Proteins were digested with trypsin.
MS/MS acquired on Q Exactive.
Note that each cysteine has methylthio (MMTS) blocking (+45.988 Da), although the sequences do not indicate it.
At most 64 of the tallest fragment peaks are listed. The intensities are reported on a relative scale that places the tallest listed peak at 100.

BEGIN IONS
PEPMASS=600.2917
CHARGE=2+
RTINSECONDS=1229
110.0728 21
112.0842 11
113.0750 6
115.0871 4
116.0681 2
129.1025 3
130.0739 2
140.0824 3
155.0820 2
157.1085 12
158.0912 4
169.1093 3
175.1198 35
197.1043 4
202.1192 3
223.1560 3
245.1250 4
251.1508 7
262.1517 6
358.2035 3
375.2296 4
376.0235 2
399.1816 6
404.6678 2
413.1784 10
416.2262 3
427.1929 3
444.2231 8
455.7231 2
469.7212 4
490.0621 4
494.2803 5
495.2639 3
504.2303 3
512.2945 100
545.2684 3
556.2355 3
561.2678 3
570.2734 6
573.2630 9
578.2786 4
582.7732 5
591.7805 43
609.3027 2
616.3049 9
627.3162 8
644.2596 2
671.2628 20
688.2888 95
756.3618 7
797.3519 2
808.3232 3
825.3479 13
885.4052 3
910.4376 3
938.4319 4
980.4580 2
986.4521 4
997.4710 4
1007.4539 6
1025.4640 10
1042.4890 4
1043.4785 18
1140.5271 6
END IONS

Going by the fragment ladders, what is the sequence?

Precursor neutral mass is 1198.569 Da (m/z 600.2917, charge state 2+).

y ladder as read from the C-terminus, with water plus a proton (19.018) as the base:
y1 175.1198: +156.1020 = R
y2 262.1517: +87.0319 = S
y3 375.2296: +113.0779 = L/I
y4 512.2945: +137.0649 = H
y5 627.3162: +115.0217 = D
y6 756.3618: +129.0456 = E
y7 885.4052: +129.0434 = E
y8 986.4521: +101.0469 = T
y9 1043.4785: +57.0264 = G
Spacing between the final y ion and MH+: 156.10 = R

With a proton (1.007) as the starting point, the b ladder from the N-terminus reads:
b ion 444.2231: +443.2158 = a gap that this step does not resolve
b ion 573.2630: +129.0399 = E
b ion 688.2888: +115.0258 = D
b ion 825.3479: +137.0591 = H
b ion 938.4319: +113.0840 = L/I
b ion 1025.4640: +87.0321 = S
From the final b ion to the whole peptide (MH+ minus water): 156.10 = R

Spectrum assigned to RGTEEDHLSR (calc. 1198.569 Da). Caveat: nothing in these steps tells L from I.

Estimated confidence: 99%
Peak labels:
- Imm-H, 110.0728
- y1-18, 157.1085
- y1-17, 158.0912
- y1, 175.1198
- b2-17, 197.1043
- internal HL-28, 223.1560
- y2-17, 245.1250
- internal HL, 251.1508
- y2, 262.1517
- y3-17, 358.2035
- y3, 375.2296
- b7-17^2, 404.6678
- b7^2, 413.1784
- a4, 416.2262
- b4-17, 427.1929
- b4, 444.2231
- b8^2, 469.7212
- y4-18, 494.2803
- y4-17, 495.2639
- b9-18^2, 504.2303
- y4, 512.2945
- a5, 545.2684
- b5-17, 556.2355
- b5, 573.2630
- prec-17^2, 591.7805
- y5-18, 609.3027
- y5, 627.3162
- b6-17, 671.2628
- b6, 688.2888
- y6, 756.3618
- a7, 797.3519
- b7-17, 808.3232
- b7, 825.3479
- y7, 885.4052
- a8, 910.4376
- b8, 938.4319
- y8, 986.4521
- a9, 997.4710
- b9-18, 1007.4539
- b9, 1025.4640
- y9, 1043.4785